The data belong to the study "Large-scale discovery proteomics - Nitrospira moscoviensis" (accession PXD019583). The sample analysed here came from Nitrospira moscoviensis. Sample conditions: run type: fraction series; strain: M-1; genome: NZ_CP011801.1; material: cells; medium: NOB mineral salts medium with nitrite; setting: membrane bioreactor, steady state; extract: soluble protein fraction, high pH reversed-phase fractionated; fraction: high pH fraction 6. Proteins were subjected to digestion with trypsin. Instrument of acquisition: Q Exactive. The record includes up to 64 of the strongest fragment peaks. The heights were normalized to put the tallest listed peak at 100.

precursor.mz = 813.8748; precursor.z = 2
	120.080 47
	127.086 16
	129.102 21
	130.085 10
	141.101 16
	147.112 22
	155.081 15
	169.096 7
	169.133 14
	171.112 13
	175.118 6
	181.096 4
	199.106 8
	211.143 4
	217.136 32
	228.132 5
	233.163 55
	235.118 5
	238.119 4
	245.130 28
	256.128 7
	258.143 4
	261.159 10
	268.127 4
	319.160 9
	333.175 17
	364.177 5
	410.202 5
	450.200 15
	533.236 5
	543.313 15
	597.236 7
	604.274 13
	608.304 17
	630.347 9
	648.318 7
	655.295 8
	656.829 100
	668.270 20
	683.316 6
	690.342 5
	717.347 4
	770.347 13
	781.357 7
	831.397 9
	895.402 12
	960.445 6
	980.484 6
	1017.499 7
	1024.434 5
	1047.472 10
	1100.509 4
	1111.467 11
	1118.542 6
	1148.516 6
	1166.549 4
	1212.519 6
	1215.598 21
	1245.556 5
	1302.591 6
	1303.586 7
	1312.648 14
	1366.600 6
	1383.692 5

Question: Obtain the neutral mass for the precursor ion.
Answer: It comes to 1625.735 Da, via (m/z − 1.00728) × 2.

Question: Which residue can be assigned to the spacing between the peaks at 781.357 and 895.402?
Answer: The two peaks differ by 114.045; this matches asparagine (N), residue mass 114.043.

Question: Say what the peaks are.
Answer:
| m/z | ion |
|---|---|
| 147.112 | y1 +K |
| 319.160 | y3 +GD |
| 450.200 | y4 +M |
| 597.236 | y5 +M[Oxidation] |
| 668.270 | y6 +A |
| 781.357 | y7 +I |
| 895.402 | y8 +N |
| 1024.434 | y9 +E |
| 1111.467 | y10 +S |
| 1212.519 | y11 +T |
| 655.295 | y12++ +P |
| 1366.600 | y13 +G |
| 261.159 | b2 +FI |
| 129.102 | y1-H2O |
| 130.085 | y1-NH3 |
| 533.236 | y5-CH4SO |
| 604.274 | y6-CH4SO |
| 831.397 | y8-CH4SO |
| 960.445 | y9-CH4SO |
| 1047.472 | y10-CH4SO |
| 1148.516 | y11-CH4SO |
| 1302.591 | y13-CH4SO |
| 233.163 | a2 |
| 238.119 | internal GPT-H2O |
| 256.128 | internal GPT |
| 120.080 | immonium F |
| 1303.586 | y13-CH4SO isotope |

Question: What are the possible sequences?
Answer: FIGPTSENIAM[Oxidation]MGDK - 95%
Probable co-eluting peptide: IMAPPTNC[Carbamidomethyl]LSPIGEK [z=2] - b2 245.130, y3 333.175, y5 543.313, y6 630.347, y9 1017.499, y10 1118.542, y11 1215.598, y12 1312.648, y13 1383.692